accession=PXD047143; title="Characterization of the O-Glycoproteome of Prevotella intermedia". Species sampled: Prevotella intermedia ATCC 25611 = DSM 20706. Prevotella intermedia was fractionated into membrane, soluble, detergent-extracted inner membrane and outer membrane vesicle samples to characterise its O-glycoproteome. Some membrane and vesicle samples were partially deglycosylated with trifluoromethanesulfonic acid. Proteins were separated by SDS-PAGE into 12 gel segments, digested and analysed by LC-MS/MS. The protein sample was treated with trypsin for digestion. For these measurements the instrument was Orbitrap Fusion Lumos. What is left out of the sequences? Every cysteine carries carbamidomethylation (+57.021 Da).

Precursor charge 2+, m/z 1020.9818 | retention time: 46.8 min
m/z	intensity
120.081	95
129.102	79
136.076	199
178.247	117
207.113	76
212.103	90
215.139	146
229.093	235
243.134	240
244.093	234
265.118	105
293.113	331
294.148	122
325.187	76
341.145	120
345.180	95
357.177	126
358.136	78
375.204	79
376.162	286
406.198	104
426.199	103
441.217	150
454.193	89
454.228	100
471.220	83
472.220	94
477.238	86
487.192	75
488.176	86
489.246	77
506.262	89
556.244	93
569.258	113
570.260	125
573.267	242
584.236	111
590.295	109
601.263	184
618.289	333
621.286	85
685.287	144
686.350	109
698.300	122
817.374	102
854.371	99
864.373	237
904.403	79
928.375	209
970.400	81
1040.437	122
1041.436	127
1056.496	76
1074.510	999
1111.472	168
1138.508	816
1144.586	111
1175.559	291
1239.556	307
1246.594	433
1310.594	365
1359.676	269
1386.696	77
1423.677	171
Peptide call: LENNFLATPINEDEFM[Oxidation]K [99%]
Modified residues: oxidation on M16
Calculated mass: 2039.9510 Da
Precursor mass error: -1.0 ppm
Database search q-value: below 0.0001
Source protein: Lipoprotein (CUB97_09250, A0A2M8MB19)
Position in protein: 173-189
Species: Prevotella intermedia
Observed mass: 2039.949 Da
Matched peaks: y9-CH4SO 1074.510, y9 1138.508, y11-CH4SO 1246.594, y11 1310.594, b5 618.289, y10 1239.556, y10-CH4SO 1175.559, NNF internal 376.162, y12-CH4SO 1359.676, b2 243.134, y7-CH4SO 864.373, y7 928.375, b5-NH3 601.263, y12 1423.677, y3 441.217, a2 215.139, y5 685.287, b3 357.177, y4 570.260, y2 294.148, PINEDE internal 698.300, PINED internal 569.258, a5 590.295, PINE internal 454.228, imm. F 120.081, b4-NH3 454.193, y4-CH4SO 506.262, y5-CH4SO 621.286, b4 471.220, NFL internal 375.204, y1-H2O 129.102, ENN internal 358.136, NNFL internal 489.246, PIN internal 325.187